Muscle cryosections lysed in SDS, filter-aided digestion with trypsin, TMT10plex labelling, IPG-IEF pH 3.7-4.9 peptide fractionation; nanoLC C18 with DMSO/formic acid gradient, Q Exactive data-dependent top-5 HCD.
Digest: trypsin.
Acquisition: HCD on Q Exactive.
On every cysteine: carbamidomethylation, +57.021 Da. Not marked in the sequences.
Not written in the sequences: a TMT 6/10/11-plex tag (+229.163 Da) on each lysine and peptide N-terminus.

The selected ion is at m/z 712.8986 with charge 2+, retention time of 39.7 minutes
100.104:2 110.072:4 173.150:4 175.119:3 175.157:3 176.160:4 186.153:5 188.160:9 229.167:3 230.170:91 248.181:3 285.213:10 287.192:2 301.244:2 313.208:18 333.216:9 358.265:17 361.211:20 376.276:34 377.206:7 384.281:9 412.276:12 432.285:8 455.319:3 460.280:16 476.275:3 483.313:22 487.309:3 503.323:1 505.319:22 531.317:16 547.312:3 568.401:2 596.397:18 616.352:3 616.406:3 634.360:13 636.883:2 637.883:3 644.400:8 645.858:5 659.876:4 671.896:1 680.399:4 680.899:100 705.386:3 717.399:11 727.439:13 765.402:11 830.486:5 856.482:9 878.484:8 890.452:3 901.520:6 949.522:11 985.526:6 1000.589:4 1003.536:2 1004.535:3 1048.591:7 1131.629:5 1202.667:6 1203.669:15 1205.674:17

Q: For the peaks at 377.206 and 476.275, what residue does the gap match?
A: Spacing 99.069 -> valine (V), residue mass 99.068.

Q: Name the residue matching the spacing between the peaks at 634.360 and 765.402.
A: They sit 131.042 apart, and that matches methionine (M) (residue mass 131.040).

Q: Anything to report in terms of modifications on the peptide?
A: Yes. To be listed: oxidation on M1 and deamidation on Q6.

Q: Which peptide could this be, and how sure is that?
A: M[Oxidation]VALMQ[Deamidated]EK
Probability: 99%

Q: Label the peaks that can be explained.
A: 376.276 y1, 505.319 y2, 634.360 y3, 765.402 y4, 878.484 y5, 949.522 y6, 1048.591 y7, 377.206 b1, 476.275 b2, 547.312 b3, 358.265 y1-18, 487.309 y2-18, 616.352 y3-18, 412.276 b2-64, 483.313 b3-64, 596.397 b4-64, 727.439 b5-64, 856.482 b6-64, 985.526 b7-64, 680.899 precursor-64^2+, 230.170 intact tag

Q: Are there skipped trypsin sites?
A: It has none.

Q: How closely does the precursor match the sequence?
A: Calculation gives m/z 712.8983, hence an error of +0.4 ppm.

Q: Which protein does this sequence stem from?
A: Myosin-4 (Myh4, Q5SX39), residues 881 to 888; it is shared, with other genes numbering 1.

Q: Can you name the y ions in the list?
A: y1, y2, y3, y4, y5, y6 and y7.